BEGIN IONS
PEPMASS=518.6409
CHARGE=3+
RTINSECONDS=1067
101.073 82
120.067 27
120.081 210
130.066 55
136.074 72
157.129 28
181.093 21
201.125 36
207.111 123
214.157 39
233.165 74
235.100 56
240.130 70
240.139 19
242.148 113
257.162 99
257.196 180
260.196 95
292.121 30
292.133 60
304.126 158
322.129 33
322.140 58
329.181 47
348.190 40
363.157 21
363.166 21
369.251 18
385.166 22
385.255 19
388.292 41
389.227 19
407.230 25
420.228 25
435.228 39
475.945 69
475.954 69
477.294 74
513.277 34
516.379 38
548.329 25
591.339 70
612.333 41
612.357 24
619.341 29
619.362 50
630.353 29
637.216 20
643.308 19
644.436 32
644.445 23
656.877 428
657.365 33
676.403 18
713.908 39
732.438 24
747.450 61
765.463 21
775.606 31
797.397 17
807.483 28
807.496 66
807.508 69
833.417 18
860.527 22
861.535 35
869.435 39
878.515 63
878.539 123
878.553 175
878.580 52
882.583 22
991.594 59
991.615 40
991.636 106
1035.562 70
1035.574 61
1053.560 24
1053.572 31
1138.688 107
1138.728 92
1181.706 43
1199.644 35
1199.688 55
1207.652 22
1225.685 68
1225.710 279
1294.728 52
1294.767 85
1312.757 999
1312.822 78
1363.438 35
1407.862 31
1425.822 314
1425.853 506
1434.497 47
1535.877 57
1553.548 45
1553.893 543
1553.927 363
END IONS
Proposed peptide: GAISSFIAYQKKKL
ID confidence: almost certain, 99%
PTMs: none
Chemical formula: C73H120N18O19
Calculated monoisotopic mass: 1552.8977 Da
Precursor mass error: +2.0 ppm
Cleavages seen: 11 of 13
Protein: CD99 antigen (CD99, P14209)
Order not shown by the fragments: G1-A2, K13-L14
Marked peaks: 120.081 is imm. F | 136.074 is imm. Y | 214.157 is a3 | 242.148 is b3 | 257.162 is internal QK | 257.196 is internal KK | 260.196 is y2 | 304.126 is internal SSF-H2O | 322.140 is internal SSF | 329.181 is b4 | 348.190 is internal SFI | 363.166 is internal AYQ | 385.255 is internal QKK | 388.292 is y3 | 475.954 is y12³⁺ | 516.379 is y4 | 644.445 is y5 | 656.877 is y11²⁺ | 807.508 is y6 | 861.535 is y7-NH3 | 878.539 is y7 | 991.636 is y8 | 1138.688 is y9 | 1225.710 is y10 | 1294.728 is b12 | 1294.767 is y11-H2O | 1312.757 is y11 | 1407.862 is y12-H2O | 1425.853 is y12 | 1553.893 is precursor

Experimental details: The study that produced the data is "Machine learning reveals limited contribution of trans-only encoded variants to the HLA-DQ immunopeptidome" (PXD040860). The sample was sourced from Homo sapiens. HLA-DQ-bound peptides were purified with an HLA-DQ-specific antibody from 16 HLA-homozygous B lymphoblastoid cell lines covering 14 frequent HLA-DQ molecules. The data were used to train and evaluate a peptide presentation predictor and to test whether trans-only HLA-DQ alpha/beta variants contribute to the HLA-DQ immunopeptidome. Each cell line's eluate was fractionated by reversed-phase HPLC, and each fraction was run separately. The sample: run type: fraction series; strain: IHW09084; material: HLA-homozygous B lymphoblastoid cells; medium: RPMI with 15% fetal bovine serum and sodium pyruvate; extract: HLA-DQ-bound peptides (SPVL3 antibody affinity eluate); fraction: RP-HPLC fraction 22. Keep in mind that nobody digested this sample with a protease before measuring it. MS/MS acquired on TripleTOF 5600.